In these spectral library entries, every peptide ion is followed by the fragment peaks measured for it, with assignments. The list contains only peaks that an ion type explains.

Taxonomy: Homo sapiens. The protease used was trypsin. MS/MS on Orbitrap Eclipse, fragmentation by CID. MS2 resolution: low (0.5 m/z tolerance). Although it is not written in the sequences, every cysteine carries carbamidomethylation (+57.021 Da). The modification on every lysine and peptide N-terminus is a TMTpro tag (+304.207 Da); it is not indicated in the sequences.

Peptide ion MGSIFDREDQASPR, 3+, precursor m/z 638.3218
678.43 100.00 "b9^2"
479.83 45.21 "y8^2"
558.26 44.95 "y5"
821.53 24.95 "b12^2"
955.42 18.18 "b6"
559.30 12.18 "y5 iso1"
693.33 10.01 "b4"
812.41 9.51 "b12-H2O^2 or a5"
870.04 9.34 "b13^2"
556.44 8.44 "b7^2"
320.18 8.40 "y8^3"
673.25 7.78 "y6"
777.73 7.56 "b11^2"
739.51 7.35 "y13^2"
742.39 6.62 "b10^2"
580.28 6.50 "b3"
840.53 5.93 "b5"
Certainty: 99%

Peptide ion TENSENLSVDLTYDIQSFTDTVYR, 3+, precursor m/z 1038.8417
1380.41 100.00 "b22-H2O^2"
877.09 57.71 "b13-H2O^2"
1107.64 52.83 "b17^2"
754.40 43.48 "y6"
804.64 43.12 "b12^2"
988.49 41.80 "y8"
901.47 37.01 "y7"
1092.57 34.86 "b7"
989.43 33.54 "y8 iso1"
1278.65 32.06 "b9"
1339.91 31.76 "b21^2"
653.36 28.00 "y5"
1231.81 27.42 "b19^2"
795.58 26.46 "b12-H2O^2"
1098.81 25.83 "b17-H2O^2"
1116.53 25.29 "y9"
1507.70 21.77 "y12"
1172.31 21.34 "b18-H2O^2"
1471.05 20.41 "b23^2"
1344.69 16.96 "y11"
902.51 16.83 "y7 iso1"
1279.66 16.63 "b9 iso1"
1093.52 16.60 "b7 iso1"
1117.66 15.44 "y9 iso1"
1506.78 15.34 "b11"
1345.74 15.25 "y11 iso1"
755.40 14.72 "y6 iso1"
546.81 14.05 "b7^2"
338.26 13.90 "y2"
538.26 12.31 "y4"
Certainty: 99%